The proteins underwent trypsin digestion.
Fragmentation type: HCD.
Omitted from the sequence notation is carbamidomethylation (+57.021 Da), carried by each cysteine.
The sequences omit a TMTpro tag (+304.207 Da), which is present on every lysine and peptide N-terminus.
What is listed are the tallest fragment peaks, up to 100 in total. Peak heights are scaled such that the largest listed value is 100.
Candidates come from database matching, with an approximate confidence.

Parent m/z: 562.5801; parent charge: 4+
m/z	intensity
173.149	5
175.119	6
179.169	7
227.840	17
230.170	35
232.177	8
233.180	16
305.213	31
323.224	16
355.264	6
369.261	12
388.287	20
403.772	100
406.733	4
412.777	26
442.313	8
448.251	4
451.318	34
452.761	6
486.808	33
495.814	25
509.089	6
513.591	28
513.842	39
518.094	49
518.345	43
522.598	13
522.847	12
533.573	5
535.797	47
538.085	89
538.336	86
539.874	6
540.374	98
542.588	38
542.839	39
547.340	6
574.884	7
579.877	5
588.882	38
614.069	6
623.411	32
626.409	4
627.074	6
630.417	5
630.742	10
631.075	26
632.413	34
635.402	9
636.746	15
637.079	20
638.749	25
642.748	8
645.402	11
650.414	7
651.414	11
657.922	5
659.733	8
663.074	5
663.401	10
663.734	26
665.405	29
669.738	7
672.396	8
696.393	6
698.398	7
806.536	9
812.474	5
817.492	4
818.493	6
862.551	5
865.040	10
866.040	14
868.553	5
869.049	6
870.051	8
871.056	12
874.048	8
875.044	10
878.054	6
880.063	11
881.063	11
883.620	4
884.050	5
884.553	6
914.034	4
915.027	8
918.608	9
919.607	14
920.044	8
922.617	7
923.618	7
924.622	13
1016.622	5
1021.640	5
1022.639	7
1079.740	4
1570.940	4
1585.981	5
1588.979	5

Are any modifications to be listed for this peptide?
Yes, the following: phosphorylation on S2 and phosphorylation on S4.

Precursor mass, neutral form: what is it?
Multiplying (m/z − 1.00728) by 4 gives a neutral mass of 2246.291 Da.

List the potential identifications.
KS[Phospho]PS[Phospho]PVKK
Reliability: near certain, 99%

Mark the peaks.
- b2-H3PO4²⁺, 403.772
- y4²⁺, 540.374
- p-H3PO4⁴⁺, 538.085
- p-H3PO4⁴⁺ 13C, 538.336
- b4-H3PO4²⁺, 535.797
- y1, 451.318
- y6-H3PO4²⁺, 623.411
- tag ion, 305.213
- b1²⁺, 369.261
- b2-H3PO4, 806.536
- y6²⁺, 672.396
- y2²⁺, 442.313
- y5-H3PO4²⁺, 574.884
- b2²⁺, 452.761
- y4, 1079.740
- y2, 883.620

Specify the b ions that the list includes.
b1 and b2.

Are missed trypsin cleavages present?
2: after K1 and K7.

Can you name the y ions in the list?
y1, y2, y4 and y6.

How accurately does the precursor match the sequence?
Taking 562.5810 as the calculated m/z, the error equals -1.5 ppm.